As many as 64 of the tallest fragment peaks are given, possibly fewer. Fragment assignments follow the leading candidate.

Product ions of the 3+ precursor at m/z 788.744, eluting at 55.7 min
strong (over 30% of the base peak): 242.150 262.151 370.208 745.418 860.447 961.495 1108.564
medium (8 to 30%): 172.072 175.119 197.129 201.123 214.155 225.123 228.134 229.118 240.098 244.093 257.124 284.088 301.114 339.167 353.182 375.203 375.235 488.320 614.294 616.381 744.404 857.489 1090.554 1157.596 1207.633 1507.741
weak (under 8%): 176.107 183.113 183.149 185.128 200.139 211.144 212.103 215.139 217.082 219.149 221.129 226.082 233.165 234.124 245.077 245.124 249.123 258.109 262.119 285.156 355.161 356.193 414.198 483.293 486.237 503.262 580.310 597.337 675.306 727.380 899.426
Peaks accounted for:
* 175.12 = y1
* 262.15 = y2
* 375.24 = y3
* 488.32 = y4
* 616.38 = y5
* 745.42 = y6
* 860.45 = y7
* 961.50 = y8
* 1108.56 = y9
* 1207.63 = y10
* 1507.74 = y13
* 242.15 = b2
* 370.21 = b3
* 483.29 = b4
* 597.34 = b5
* 744.40 = b6
* 857.49 = b7
* 1157.60 = b10
* 245.12 = y2-NH3
* 1090.55 = y9-H2O
* 225.12 = b2-NH3
* 353.18 = b3-NH3
* 580.31 = b5-NH3
* 727.38 = b6-NH3
* 214.16 = a2
* 172.07 = int(GN)
* 183.11 = int(LS-H2O)
* 200.14 = int(IN-CO)
* 201.12 = int(LS)
* 217.08 = int(TD)
* 221.13 = int(FT-CO)
* 226.08 = int(NE-H2O)
* 228.13 = int(IN)
* 229.12 = int(EV)
* 234.12 = int(NF-CO)
* 240.10 = int(EQ-H2O)
* 244.09 = int(NE)
* 245.08 = int(DE)
* 249.12 = int(FT)
* 257.12 = int(QQ)
* 258.11 = int(EQ)
* 262.12 = int(NF)
* 285.16 = int(IGN)
* 301.11 = int(GNE)
* 356.19 = int(QIN)
* 375.20 = int(INF)
* 414.20 = int(IGNE)
* 503.26 = int(QINF)
Proposed sequence: IQQINFIGNEVFTDEQLLSR
Confidence: 99%
Mods: none; Intensity explained: 87%; Backbone bonds with an ion: 16 of 19; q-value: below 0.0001; Source protein: Outer membrane protein assembly factor BamA (yaeT, B6EK49); Residues: 177-196

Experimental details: The sample comes from Aliivibrio salmonicida LFI1238. Experimental condition: strain: LFI1238; medium: minimal medium with 1% beta-chitin as sole carbon source; time: mid-exponential phase. Proteins were proteolysed with trypsin. Instrument: Q Exactive (fragmentation by HCD).